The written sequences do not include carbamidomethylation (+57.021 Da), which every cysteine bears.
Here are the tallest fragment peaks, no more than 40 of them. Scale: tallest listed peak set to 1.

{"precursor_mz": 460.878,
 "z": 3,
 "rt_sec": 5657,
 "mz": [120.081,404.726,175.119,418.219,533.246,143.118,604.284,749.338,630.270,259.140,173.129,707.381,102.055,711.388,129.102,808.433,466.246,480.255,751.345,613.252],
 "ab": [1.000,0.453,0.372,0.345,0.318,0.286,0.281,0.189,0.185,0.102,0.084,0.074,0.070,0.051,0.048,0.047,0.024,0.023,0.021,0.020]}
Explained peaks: 102.055 (E immonium); 120.081 (F immonium); 175.119 (y1); 418.219 (y3); 533.246 (y4); 604.284 (y5); 613.252 (b5-NH3); 630.270 (b5); 751.345 (y6)
Candidates, best first:
* KDEQEFADGWR	0.99
Explained intensity: 65%
Cleavages seen: 5 of 10
From protein: Chaperone protein HtpG (htpG, Q88FB9)

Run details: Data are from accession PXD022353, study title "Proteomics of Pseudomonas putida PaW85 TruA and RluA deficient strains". Material from Pseudomonas putida KT2440 was analysed. The sample: strain: PaW85 (KT2440 isogenic); material: whole cells; genotype: wild type; medium: M9 glucose + casamino acids; time: mid-log phase. Proteolytic enzyme: trypsin. Source instrument: LTQ Orbitrap XL.